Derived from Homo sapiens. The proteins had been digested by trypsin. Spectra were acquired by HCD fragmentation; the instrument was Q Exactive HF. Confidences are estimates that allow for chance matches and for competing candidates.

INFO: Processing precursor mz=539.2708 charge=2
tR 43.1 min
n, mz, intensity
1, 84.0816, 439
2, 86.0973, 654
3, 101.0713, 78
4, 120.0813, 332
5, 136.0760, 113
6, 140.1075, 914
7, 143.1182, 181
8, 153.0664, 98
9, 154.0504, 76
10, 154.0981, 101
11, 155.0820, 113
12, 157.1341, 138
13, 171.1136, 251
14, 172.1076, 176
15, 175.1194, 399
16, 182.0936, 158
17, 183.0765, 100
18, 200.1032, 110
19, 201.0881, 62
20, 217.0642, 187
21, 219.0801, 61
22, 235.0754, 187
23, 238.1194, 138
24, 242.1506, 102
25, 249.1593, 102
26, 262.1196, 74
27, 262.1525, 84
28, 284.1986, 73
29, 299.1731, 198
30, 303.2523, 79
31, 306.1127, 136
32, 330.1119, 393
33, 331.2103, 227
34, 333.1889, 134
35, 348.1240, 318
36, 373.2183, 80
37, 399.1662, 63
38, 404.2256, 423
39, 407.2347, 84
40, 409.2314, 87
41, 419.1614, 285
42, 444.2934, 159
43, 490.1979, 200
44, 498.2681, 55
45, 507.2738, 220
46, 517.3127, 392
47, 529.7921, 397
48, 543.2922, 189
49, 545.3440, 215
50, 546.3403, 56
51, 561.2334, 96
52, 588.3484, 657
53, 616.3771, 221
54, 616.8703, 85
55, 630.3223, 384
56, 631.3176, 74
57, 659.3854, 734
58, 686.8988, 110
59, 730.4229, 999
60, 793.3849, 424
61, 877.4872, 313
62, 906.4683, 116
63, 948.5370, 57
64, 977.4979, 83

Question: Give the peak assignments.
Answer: 175.1194 y1 +R, 262.1525 y2 +S, 333.1889 y3 +A, 404.2256 y4 +A, 517.3127 y5 +I, 588.3484 y6 +A, 659.3854 y7 +A, 730.4229 y8 +A, 201.0881 b2 +(ac)-AS, 348.1240 b3 +M(ox), 419.1614 b4 +A, 490.1979 b5 +A, 561.2334 b6 +A, 183.0765 b2-H2O, 330.1119 b3-H2O, 507.2738 prec-CH4SO++, 217.0642 int. SM(ox)-H2O, 219.0801 int. M(ox)A, 235.0754 int. SM(ox), 306.1127 int. SM(ox)A, 86.0973 immonium L/I

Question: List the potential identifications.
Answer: (ac)-ASM(ox)AAAIAASR
Chance of being right: 99%
Further peaks fit a co-eluting peptide: VAIYSPDGVR, 2+, precursor 538.79. Ions: 171.1136 b2, 284.1986 b3, 331.2103 y3, 543.2922 y5, 630.3223 y6, 793.3849 y7, 906.4683 y8